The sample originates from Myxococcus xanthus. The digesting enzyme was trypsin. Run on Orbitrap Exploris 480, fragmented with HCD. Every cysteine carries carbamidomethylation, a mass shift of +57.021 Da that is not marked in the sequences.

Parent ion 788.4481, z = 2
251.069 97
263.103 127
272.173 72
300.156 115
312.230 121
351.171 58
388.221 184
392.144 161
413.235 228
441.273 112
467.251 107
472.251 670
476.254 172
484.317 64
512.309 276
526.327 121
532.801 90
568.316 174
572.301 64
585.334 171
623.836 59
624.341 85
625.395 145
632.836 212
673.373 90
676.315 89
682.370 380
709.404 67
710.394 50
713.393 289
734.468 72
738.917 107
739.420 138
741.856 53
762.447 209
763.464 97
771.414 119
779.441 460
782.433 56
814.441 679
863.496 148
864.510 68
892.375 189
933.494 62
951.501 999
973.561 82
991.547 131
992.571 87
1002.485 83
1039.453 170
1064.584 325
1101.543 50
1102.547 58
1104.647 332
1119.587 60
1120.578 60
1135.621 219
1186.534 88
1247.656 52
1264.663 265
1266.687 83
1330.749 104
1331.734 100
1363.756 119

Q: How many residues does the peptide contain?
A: It has 14 residues.

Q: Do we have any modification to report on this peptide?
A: No modification to report.

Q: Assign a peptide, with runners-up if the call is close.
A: VLVEALHTQIPEAR (99%)

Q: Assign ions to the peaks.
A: 300.156 VEA internal | 312.230 b3 | 441.273 b4 | 467.251 y8-H2O++ | 472.251 y4 | 476.254 y8++ | 512.309 b5 | 532.801 y9++ | 568.316 y10++ | 585.334 y5 | 623.836 y11-H2O++ | 624.341 y11-H2O++ isotope | 625.395 b6 | 632.836 y11++ | 673.373 y12-H2O++ | 682.370 y12++ | 713.393 y6 | 738.917 y13++ | 739.420 y13++ isotope | 762.447 b7 | 779.441 prec-H2O++ | 814.441 y7 | 863.496 b8 | 933.494 y8-H2O | 951.501 y8 | 973.561 b9-H2O | 991.547 b9 | 1064.584 y9 | 1104.647 b10 | 1135.621 y10 | 1247.656 y11-NH3 | 1264.663 y11 | 1330.749 b12 | 1363.756 y12